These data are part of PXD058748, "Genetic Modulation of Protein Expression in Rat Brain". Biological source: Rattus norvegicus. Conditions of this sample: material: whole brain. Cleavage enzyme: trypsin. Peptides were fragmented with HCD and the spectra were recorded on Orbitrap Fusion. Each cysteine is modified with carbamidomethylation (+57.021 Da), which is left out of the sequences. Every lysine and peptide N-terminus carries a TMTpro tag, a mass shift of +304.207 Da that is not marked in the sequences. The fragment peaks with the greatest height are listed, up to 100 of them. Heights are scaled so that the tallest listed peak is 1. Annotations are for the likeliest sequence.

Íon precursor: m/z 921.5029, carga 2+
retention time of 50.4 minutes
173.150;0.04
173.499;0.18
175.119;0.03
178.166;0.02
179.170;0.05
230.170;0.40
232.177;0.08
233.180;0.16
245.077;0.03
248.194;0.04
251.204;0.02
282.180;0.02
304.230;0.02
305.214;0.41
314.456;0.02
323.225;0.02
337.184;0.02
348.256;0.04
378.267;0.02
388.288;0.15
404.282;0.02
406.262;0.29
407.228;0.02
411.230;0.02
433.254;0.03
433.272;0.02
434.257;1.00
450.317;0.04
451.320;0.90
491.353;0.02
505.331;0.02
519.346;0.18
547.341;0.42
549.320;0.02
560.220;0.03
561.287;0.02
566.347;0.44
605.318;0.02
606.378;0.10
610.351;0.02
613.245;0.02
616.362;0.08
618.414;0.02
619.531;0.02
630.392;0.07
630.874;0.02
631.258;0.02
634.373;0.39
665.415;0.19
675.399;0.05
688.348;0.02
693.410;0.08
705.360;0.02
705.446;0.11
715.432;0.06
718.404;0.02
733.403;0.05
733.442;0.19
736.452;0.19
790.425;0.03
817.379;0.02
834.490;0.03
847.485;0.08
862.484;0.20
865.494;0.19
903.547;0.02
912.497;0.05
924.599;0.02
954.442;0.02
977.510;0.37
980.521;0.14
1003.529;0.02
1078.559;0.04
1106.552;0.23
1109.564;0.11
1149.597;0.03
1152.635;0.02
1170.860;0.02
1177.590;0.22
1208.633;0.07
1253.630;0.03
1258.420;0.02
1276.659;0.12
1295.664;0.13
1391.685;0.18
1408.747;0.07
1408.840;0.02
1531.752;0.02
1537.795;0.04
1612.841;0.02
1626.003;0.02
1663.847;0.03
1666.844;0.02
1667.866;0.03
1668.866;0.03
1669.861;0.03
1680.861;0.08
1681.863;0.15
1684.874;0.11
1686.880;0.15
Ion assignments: 451.320 is y1 +K, 566.347 is y2 +D, 665.415 is y3 +V, 736.452 is y4 +A, 865.494 is y5 +E, 433.254 is y5(2+), 980.521 is y6 +D, 1109.564 is y7 +E, 1208.633 is y8 +V, 1295.664 is y9 +S, 1408.747 is y10 +I, 434.257 is b1 +E, 547.341 is b2 +I, 634.373 is b3 +S, 733.442 is b4 +V, 862.484 is b5 +E, 977.510 is b6 +D, 1106.552 is b7 +E, 1177.590 is b8 +A, 1276.659 is b9 +V, 1391.685 is b10 +D, 549.320 is y2-NH3, 847.485 is y5-H2O, 616.362 is b3-H2O, 715.432 is b4-H2O, 406.262 is a1, 519.346 is a2, 606.378 is a3, 705.446 is a4, 834.490 is a5, 1078.559 is a7, 1149.597 is a8, 912.497 is precursor-H2O(2+), 245.077 is int(ED), 305.214 is tag ion
Hits:
1. EISVEDEAVDK, 99%
Modifications: only the fixed ones | Formula: C67[13C]14H134N14[15N]4O29 | Calculated mass: 1840.9915 Da | Precursor mass error: -0.1 ppm | Share of listed intensity explained: 71% | Cleavages seen: 10 of 10 | Source protein: Glucosidase, alpha; neutral C (Ganc, D4A7G5) | Protein's organism: Rattus norvegicus